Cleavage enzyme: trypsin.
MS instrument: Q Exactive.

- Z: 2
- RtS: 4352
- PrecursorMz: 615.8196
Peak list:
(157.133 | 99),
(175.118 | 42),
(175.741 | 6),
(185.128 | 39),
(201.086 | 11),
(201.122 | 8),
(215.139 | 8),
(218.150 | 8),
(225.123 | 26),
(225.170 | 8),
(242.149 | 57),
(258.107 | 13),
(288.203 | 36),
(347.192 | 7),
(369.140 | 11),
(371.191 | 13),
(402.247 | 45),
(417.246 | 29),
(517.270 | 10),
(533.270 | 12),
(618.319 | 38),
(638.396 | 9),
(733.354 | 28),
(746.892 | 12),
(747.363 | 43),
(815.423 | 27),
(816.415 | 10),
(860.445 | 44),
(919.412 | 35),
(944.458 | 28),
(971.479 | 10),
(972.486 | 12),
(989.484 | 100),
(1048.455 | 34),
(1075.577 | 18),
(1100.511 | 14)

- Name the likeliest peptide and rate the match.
  IQELETDLNR
Estimated probability: 0.99
Competing matches: none

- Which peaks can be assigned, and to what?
  175.118 -> y1, 402.247 -> y3, 517.270 -> y4, 618.319 -> y5, 747.363 -> y6, 860.445 -> y7, 989.484 -> y8, 242.149 -> b2, 371.191 -> b3, 971.479 -> y8-H2O, 1100.511 -> y9-NH3, 225.123 -> b2-NH3, 258.107 -> int(QE), 972.486 -> y8-H2O M+1

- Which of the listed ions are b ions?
  b2 and b3.

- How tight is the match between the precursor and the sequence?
  Theory gives m/z 615.8199; the error is then -0.4 ppm.

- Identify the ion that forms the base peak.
  The ion y8 accounts for m/z 989.484: the last 8 residues (ELETDLNR), charge 1+.